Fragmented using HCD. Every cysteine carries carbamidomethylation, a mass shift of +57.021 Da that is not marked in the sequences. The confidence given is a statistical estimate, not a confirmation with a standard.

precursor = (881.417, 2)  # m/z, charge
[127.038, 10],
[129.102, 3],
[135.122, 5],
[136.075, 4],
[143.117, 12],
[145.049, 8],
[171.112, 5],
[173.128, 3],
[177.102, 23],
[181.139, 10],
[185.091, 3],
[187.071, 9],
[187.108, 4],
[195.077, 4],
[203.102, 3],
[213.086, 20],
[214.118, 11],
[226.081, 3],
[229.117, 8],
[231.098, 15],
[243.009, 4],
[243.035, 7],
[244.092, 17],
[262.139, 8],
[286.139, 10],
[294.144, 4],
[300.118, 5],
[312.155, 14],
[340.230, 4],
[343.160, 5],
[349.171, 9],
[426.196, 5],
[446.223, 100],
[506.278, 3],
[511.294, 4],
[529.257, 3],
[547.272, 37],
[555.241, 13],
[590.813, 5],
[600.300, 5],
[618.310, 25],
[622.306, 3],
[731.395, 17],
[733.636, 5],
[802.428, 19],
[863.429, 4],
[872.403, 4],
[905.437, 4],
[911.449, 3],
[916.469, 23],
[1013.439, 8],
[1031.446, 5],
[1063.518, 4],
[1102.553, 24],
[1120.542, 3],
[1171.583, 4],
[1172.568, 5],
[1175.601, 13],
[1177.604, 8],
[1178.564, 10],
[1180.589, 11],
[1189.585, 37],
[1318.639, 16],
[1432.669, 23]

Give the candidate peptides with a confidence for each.
ETVNESWNALATPSDK
How sure: near certain
Alternatives: none in contention

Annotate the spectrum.
262.139 [y2], 349.171 [y3], 446.223 [y4], 547.272 [y5], 618.310 [y6], 731.395 [y7], 802.428 [y8], 916.469 [y9], 1102.553 [y10], 1189.585 [y11], 1318.639 [y12], 1432.669 [y13], 231.098 [b2], 1031.446 [b9], 129.102 [y1-H2O], 529.257 [y5-H2O], 600.300 [y6-H2O], 1171.583 [y11-H2O], 1172.568 [y11-NH3], 213.086 [b2-H2O], 312.155 [b3-H2O], 426.196 [b4-H2O], 555.241 [b5-H2O], 1013.439 [b9-H2O], 203.102 [a2], 872.403 [precursor-H2O++], 185.091 [internal-PS], 214.118 [internal-VN], 226.081 [internal-NE-H2O], 244.092 [internal-NE], 286.139 [internal-TPS], 300.118 [internal-PSD], 343.160 [internal-VNE]

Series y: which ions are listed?
y2, y3, y4, y5, y6, y7, y8, y9, y10, y11, y12 and y13.

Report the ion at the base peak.
m/z 446.223 is labelled y4, which refers to the last 4 residues (PSDK), charge 1+.